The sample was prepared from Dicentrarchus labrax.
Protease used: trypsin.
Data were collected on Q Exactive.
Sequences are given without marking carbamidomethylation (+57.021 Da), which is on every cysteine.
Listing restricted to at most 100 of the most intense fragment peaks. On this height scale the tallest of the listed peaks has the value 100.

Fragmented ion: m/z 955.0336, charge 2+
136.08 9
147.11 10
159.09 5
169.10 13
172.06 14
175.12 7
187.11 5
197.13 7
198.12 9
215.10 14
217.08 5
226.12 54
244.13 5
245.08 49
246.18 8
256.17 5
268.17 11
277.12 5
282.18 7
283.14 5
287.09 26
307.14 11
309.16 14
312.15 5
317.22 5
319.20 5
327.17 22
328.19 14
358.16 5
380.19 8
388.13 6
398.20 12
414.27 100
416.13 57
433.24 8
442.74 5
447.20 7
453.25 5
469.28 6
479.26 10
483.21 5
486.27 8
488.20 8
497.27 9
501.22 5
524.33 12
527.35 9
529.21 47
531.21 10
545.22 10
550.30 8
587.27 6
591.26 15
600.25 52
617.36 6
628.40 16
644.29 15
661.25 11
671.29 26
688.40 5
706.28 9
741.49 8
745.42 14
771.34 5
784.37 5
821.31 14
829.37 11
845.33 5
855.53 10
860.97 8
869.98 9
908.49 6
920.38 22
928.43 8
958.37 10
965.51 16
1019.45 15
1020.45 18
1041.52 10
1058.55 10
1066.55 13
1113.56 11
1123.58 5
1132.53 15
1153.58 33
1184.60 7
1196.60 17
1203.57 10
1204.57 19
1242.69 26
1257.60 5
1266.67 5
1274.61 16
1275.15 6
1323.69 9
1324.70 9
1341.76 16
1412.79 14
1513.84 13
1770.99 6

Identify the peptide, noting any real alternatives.
GLPQTAVCNLNITLPAVK
Assignment confidence: secure, 99%

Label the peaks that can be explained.
414.27 = y4+ | 1242.69 = y11+ | 327.17 = PQT internal | 628.40 = y6+ | 1341.76 = y12+ | 1412.79 = y13+ | 309.16 = PQT-H2O internal | 1513.84 = y14+ | 398.20 = PQTA internal | 268.17 = b3+ | 147.11 = y1+ | 855.53 = y8+ | 479.26 = b5-H2O+ | 527.35 = y5+ | 497.27 = b5+ | 869.98 = y16++ | 860.97 = y16-H2O++ | 741.49 = y7+ | 550.30 = b6-H2O+ | 246.18 = y2+ | 282.18 = LPA internal | 469.28 = a5+ | 317.22 = y3+